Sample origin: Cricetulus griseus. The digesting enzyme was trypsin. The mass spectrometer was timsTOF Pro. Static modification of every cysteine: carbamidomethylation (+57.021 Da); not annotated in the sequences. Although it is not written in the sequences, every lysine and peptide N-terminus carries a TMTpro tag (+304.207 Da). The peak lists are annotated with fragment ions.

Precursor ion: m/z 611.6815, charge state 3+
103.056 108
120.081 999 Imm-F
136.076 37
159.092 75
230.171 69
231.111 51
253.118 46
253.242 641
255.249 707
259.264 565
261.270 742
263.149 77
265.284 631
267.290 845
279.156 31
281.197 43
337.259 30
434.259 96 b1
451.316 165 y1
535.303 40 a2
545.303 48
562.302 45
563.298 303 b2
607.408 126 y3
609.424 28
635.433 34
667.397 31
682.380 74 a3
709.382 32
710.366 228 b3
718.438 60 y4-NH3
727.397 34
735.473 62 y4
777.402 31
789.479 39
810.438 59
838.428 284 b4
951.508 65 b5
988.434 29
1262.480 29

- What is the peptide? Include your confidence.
    EEFQLFQGVK - 99%

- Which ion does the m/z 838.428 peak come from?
  The identity of the m/z 838.428 peak is b4: the first 4 residues (EEFQ), charge 1+.

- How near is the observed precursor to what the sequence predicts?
  The calculated value is m/z 611.6849, and the resulting error is -5.6 ppm.

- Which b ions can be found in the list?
  b1, b2, b3, b4 and b5.

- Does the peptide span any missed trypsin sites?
  No.